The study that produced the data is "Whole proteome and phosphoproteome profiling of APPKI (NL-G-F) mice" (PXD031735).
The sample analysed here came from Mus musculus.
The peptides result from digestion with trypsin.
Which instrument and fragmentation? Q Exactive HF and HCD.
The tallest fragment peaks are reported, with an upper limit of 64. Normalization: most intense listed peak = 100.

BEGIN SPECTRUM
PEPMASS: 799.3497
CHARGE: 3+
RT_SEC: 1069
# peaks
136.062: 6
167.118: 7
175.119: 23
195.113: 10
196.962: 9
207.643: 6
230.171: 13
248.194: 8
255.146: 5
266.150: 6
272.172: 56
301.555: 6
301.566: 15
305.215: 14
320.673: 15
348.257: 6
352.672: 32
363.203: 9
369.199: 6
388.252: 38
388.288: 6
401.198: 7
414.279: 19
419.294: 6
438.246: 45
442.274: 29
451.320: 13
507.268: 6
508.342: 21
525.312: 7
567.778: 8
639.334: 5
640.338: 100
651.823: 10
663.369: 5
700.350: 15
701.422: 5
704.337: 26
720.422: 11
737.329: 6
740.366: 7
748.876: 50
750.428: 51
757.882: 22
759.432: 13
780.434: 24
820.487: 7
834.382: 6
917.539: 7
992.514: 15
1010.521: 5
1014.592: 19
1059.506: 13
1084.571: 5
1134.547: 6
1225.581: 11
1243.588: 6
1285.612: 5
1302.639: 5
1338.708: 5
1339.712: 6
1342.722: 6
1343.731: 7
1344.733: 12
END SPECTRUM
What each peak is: 175.119 = y1 | 272.172 = y2 | 442.274 = b1 | 704.337 = b3 | 352.672 = b3²⁺ | 401.198 = b4²⁺ | 255.146 = y2-NH3 | 438.246 = y4-H3PO4 | 525.312 = b2-CH4SO | 640.338 = b3-CH4SO | 414.279 = a1 | 266.150 = int. PPA | 363.203 = int. PPPA | 305.215 = intact tag
Best candidate: [TMTpro]-HM[Oxidation]DPPPAPMQDRS[Phospho]PS[Phospho]PR
Estimated confidence: 0.90
Mods: a TMTpro tag on the N-terminus, oxidation on M2, phosphorylation on S13 and phosphorylation on S15
Error: +4.0 ppm
Backbone bonds with an ion: 5 of 16
Source protein: Microtubule-associated protein 1B (Map1b, P14873)
Location: 2193-2209